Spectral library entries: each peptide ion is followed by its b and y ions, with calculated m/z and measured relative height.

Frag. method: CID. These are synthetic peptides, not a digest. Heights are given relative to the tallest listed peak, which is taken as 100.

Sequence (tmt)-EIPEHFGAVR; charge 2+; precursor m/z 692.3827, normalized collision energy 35
345.224 <1> [y3]
359.213 <54> [b1]
402.246 <3> [y4]
418.229 <13> [b5(2+)]
456.738 <2> [y8(2+)]
472.297 <45> [b2]
491.763 <6> [b6(2+)]
513.280 <3> [y9(2+)]
520.274 <23> [b7(2+)]
549.314 <6> [y5]
555.793 <33> [b8(2+)]
569.350 <3> [b3]
605.327 <10> [b9(2+)]
686.373 <23> [y6]
698.392 <13> [b4]
815.416 <3> [y7]
835.451 <8> [b5]
912.469 <100> [y8]
982.520 <4> [b6]
1025.553 <27> [y9]
1039.541 <2> [b7]
1110.578 <4> [b8]
1209.646 <12> [b9]

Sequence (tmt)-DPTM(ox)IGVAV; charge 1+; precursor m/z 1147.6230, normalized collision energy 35
345.197 <13> [b1]
442.250 <1> [b2]
543.298 <14> [b3]
690.333 <26> [b4]
803.433 <59> [y8]
860.439 <33> [b6]
959.507 <100> [b7]
1030.544 <76> [b8]

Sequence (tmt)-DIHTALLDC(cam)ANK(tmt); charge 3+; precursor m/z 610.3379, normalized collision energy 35
298.174 <4> [b3(2+)]
345.197 <8> [b1]
348.698 <14> [b4(2+)]
361.197 <10> [y4(2+)]
376.276 <25> [y1]
384.216 <46> [b5(2+)]
418.710 <5> [y5(2+)]
440.758 <100> [b6(2+)]
458.281 <3> [b2]
475.252 <6> [y6(2+)]
490.319 <71> [y2]
497.300 <43> [b7(2+)]
531.794 <7> [y7(2+)]
554.814 <75> [b8(2+)]
561.356 <45> [y3]
567.313 <2> [y8(2+)]
595.340 <15> [b3]
617.837 <1> [y9(2+)]
634.829 <32> [b9(2+)]
670.348 <57> [b10(2+)]
696.388 <3> [b4]
721.386 <41> [y4]
727.369 <18> [b11(2+)]
742.908 <5> [y11(2+)]
767.425 <8> [b5]
836.413 <64> [y5]
880.509 <9> [b6]
949.497 <17> [y6]
993.593 <5> [b7]
1062.582 <4> [y7]
1108.620 <4> [b8]
1133.619 <1> [y8]

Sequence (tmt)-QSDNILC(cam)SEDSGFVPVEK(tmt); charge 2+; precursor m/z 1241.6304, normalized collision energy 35
358.229 <2> [b1]
376.276 <13> [y1]
445.261 <2> [b2]
505.318 <13> [y2]
560.288 <29> [b3]
604.387 <4> [y3]
674.331 <11> [b4]
701.440 <100> [y4]
711.869 <1> [y11(2+)]
787.415 <18> [b5]
791.885 <1> [y12(2+)]
800.508 <15> [y5]
848.427 <1> [y13(2+)]
900.499 <21> [b6]
904.969 <2> [y14(2+)]
947.576 <8> [y6]
1004.598 <8> [y7]
1060.529 <11> [b7]
1063.020 <1> [y17(2+)]
1091.630 <55> [y8]
1147.562 <6> [b8]
1206.657 <13> [y9]
1276.604 <9> [b9]
1335.699 <3> [y10]
1391.631 <55> [b10]
1422.731 <13> [y11]
1478.663 <5> [b11]
1535.685 <5> [b12]
1582.762 <16> [y12]
1682.753 <31> [b13]
1695.846 <20> [y13]
1781.821 <75> [b14]
1808.930 <2> [y14]
1922.973 <24> [y15]
1977.943 <5> [b16]

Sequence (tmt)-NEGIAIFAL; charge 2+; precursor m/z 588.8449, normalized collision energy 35
203.139 <7> [y2]
350.207 <39> [y3]
463.292 <7> [y4]
534.329 <11> [y5]
643.361 <14> [b4]
714.398 <14> [b5]
827.482 <100> [b6]
974.551 <21> [b7]